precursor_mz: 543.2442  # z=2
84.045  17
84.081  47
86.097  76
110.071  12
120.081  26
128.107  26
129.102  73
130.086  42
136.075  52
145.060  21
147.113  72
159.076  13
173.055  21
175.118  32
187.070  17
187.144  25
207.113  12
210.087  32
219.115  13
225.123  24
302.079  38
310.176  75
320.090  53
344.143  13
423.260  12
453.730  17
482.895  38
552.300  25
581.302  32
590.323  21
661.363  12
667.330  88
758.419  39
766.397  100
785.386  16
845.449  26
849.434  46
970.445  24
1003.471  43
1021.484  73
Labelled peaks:
mz,ion
147.11,y1
310.18,y2
423.26,y3
552.30,y4
667.33,y5
766.40,y6
970.45,y8
173.06,b2
320.09,b3
129.10,y1-H2O
130.09,y1-NH3
849.43,y7-CH4SO
302.08,b3-H2O
145.06,a2
344.14,internal VDE
84.05,E-H2O immonium
84.08,K-NH3 immonium
86.10,L/I immonium
136.08,Y immonium
Match: N[Deamidated]GM[Oxidation]VDEIYK
Estimated confidence: 99%
Modified residues: deamidation on N1 and oxidation on M3
Elemental formula: C46H72N10O18S
Monoisotopic mass: 1084.4747 Da
Precursor error: -0.8 ppm
Share of listed intensity explained: 62%
Bond coverage: 8 of 8
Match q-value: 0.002
Organism: Flavobacterium johnsoniae
Residues whose order the peaks leave open: none

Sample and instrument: The sample is from Flavobacterium johnsoniae. The sample: strain: CJ1827 (streptomycin-resistant derivative of ATCC 17061); material: cell lysate; medium: Casitone Yeast Extract (CYE); extract: anti-GFP co-immunoprecipitation after DSSO cross-linking. For digestion, trypsin was used. These spectra were measured on Q Exactive Plus. Charge deconvolution was applied to those fragments whose charge was readable.